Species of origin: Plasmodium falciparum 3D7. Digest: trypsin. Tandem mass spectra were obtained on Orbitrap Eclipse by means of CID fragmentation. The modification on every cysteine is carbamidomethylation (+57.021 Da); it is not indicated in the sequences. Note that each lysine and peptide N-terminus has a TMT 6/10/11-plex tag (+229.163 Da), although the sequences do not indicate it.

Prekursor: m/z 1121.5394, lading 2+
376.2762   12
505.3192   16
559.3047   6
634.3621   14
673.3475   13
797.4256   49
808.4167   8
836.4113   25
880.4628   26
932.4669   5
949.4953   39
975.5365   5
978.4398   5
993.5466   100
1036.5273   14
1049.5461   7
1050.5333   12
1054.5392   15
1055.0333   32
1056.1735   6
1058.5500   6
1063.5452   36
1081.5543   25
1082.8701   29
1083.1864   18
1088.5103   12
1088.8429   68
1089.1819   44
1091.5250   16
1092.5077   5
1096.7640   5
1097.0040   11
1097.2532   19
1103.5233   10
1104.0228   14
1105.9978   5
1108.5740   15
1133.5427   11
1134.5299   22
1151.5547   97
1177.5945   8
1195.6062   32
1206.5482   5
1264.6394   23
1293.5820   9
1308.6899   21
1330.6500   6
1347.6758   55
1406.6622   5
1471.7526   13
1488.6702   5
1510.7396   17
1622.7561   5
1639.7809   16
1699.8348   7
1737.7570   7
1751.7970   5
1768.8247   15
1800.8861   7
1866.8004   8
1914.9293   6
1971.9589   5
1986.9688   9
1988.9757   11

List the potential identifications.
NTNNYLSDIT(ph)YEEK (confident)

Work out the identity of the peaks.
y1 = 376.2762 | y2 = 505.3192 | b3 = 559.3047 | y3 = 634.3621 | b4 = 673.3475 | y4 = 797.4256 | a5 = 808.4167 | b5 = 836.4113 | y5-H3PO4 = 880.4628 | b6-NH3 = 932.4669 | b6 = 949.4953 | y5 = 978.4398 | y6-H3PO4 = 993.5466 | b7 = 1036.5273 | y6 = 1091.5250 | y7-H3PO4 = 1108.5740 | b8-H2O = 1133.5427 | b8-NH3 = 1134.5299 | b8 = 1151.5547 | y8-H3PO4 = 1195.6062 | y7 = 1206.5482 | b9 = 1264.6394 | y8 = 1293.5820 | y9-H3PO4 = 1308.6899 | b10-H3PO4 = 1347.6758 | y9 = 1406.6622 | y10-H3PO4 = 1471.7526 | b11-H3PO4 = 1510.7396 | b12-H3PO4 = 1639.7809 | y12-H3PO4 = 1699.8348 | b12 = 1737.7570 | b13-H3PO4 = 1768.8247 | y13-H3PO4 = 1800.8861 | b13 = 1866.8004

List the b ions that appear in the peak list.
b3, b4, b5, b6, b7, b8, b9, b12 and b13.

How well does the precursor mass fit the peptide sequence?
+1.5 ppm, based on a calculated m/z of 1121.5377.